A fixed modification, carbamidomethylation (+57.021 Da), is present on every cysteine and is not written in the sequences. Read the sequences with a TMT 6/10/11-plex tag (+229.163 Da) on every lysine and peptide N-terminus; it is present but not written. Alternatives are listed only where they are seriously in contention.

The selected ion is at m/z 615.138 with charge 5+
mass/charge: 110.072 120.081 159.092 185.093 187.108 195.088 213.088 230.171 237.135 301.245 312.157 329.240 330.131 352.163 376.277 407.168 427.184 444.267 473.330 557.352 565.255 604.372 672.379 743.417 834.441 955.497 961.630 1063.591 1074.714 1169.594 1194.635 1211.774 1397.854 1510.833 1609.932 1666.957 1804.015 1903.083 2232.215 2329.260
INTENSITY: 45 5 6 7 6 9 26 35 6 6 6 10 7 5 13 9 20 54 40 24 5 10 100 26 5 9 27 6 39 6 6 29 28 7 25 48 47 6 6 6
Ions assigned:
376.277 → y1
473.330 → y2
604.372 → y3
961.630 → y4
1074.714 → y5
1211.774 → y6
1397.854 → y7
1609.932 → y9
1666.957 → y10
1804.015 → y11
1903.083 → y12
2232.215 → y15
2329.260 → y16
329.240 → b1
444.267 → b2
557.352 → b3
672.379 → b4
743.417 → b5
955.497 → b7
1169.594 → b9
301.245 → a1
185.093 → internal PD-CO
195.088 → internal HG
213.088 → internal PD
237.135 → internal VH
312.157 → internal PDV
330.131 → internal DVD
352.163 → internal DVH
407.168 → internal HGPD
427.184 → internal PDVD
110.072 → imm(H)
159.092 → imm(W)
230.171 → whole tag
Best hit: VDIDAPDVDVHGPDWHLKMPK
Certainty: firm, 99%
Alternatives: n/a
Mods: only the fixed ones
Intensity explained: 95%
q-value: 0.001
Source protein: Neuroblast differentiation-associated protein AHNAK (AHNAK, Q09666)
Neutral mass: 3070.654 Da
Order taken from the database: V8-D9, P13-D14

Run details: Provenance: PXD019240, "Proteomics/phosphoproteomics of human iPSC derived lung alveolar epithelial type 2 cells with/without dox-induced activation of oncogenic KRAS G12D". Species: Homo sapiens. Experimental condition: strain: iPSC line with NKX2-1 GFP and SFTPC tdTomato reporters; material: iPSC-derived alveolar epithelial type 2 cells; genotype: doxycycline-inducible KRAS G12D in AAVS1; extract: whole proteome; tmt mix: doxycycline vs vehicle. The proteins had been digested by trypsin. Note that the instrument was Q Exactive HF-X. These are deconvoluted peaks, so an ion of higher charge, the precursor included, can appear at its 1+ m/z.